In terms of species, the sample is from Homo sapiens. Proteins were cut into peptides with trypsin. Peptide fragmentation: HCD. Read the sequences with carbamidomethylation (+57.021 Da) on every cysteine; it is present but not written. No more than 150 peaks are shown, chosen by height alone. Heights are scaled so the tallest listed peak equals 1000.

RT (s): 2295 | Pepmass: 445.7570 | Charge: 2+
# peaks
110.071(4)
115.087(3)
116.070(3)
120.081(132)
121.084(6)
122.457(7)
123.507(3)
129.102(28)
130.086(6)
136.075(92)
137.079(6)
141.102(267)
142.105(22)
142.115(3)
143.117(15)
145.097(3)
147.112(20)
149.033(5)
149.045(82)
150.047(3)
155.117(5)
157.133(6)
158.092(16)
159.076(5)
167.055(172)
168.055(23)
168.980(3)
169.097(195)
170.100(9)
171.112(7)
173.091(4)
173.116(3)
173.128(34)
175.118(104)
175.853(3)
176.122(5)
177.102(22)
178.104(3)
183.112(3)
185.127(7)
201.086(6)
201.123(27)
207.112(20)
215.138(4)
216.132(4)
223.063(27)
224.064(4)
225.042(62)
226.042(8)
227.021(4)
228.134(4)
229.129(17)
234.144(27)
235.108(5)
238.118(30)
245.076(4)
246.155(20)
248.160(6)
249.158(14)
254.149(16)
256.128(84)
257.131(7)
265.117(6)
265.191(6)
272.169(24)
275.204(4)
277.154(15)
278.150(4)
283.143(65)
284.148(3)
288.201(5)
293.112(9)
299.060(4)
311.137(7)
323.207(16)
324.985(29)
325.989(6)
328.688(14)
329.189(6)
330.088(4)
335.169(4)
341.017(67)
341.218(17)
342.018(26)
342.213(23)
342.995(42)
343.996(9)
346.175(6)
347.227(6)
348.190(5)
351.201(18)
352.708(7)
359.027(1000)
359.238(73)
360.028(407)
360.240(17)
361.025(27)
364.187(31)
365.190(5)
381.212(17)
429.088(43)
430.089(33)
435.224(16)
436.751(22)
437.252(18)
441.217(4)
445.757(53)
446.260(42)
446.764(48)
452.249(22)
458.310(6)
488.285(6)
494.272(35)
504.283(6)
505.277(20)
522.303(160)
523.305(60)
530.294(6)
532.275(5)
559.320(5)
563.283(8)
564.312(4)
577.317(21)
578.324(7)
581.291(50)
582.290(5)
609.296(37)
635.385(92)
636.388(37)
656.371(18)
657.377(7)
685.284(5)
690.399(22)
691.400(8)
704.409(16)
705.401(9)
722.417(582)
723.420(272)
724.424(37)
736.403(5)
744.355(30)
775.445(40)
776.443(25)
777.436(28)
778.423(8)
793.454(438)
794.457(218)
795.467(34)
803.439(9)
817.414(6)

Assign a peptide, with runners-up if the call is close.
PASLYLAR - 99%

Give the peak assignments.
y6 at 722.417, y7 at 793.454, y6 13C at 723.420, a2 at 141.102, y7 13C at 794.457, b2 at 169.097, y4 at 522.303, y1 at 175.118, imm. Y at 136.075, y5 at 635.385, b3 at 256.128, y3 at 359.238, y4 13C at 523.305, prec++ at 445.757, prec++ 13C at 446.260, y7-H2O at 775.445, y5 13C at 636.388, y6 13C2 at 724.424, SL-CO internal at 173.128, y7 13C2 at 795.467, SLY internal at 364.187, b3-H2O at 238.118, SL internal at 201.123, y7-H2O 13C at 776.443, y3-NH3 at 342.213, prec-H2O++ at 436.751, a2 13C at 142.105, y2 at 246.155, y4-NH3 at 505.277, b4-H2O at 351.201, prec-H2O++ 13C at 437.252, y3 13C at 360.240, y2-NH3 at 229.129, y1-NH3 at 158.092, y6-H2O at 704.409, ASLY internal at 435.224, LY internal at 277.154, LY-CO internal at 249.158, b2 13C at 170.100, b3 13C at 257.131, LA internal at 185.127, y6-H2O++ at 352.708, a5 at 504.283, LA-CO internal at 157.133, SLY-H2O internal at 346.175, imm. Y 13C at 137.079, AS internal at 159.076, b5 at 532.275, y1 13C at 176.122, SLY internal 13C at 365.190, YLA internal at 348.190, a3 at 228.134, SL-H2O internal at 183.112